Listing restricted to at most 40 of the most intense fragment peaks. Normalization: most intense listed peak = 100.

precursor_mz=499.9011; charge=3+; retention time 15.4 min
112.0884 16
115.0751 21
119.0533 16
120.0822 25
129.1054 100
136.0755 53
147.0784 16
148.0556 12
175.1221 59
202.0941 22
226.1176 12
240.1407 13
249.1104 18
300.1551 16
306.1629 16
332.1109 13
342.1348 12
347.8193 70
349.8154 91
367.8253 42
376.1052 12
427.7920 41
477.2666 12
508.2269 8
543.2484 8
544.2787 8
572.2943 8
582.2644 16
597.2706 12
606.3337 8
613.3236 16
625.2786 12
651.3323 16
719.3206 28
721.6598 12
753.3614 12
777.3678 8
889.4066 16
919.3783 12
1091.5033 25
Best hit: YKDSREHFEMR, 0.98
Mods: none | Matched intensity: 24% | Bonds covered: 5 of 10 | Taxon: Corynebacterium glutamicum
Explained peaks: [(120.0822, "Imm-F"), (136.0755, "Imm-Y"), (175.1221, "y1"), (306.1629, "y2"), (582.2644, "y4"), (719.3206, "y5"), (1091.5033, "y8")]

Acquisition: Source species: Corynebacterium glutamicum ATCC 13032. Conditions of this sample: strain: ATCC 13032; genotype: wild type; material: cells; medium: glucose minimal medium; time: late exponential phase; treatment: regular iron; dose: 36 µM iron. Digestion enzyme: trypsin. Source instrument: TripleTOF 6600.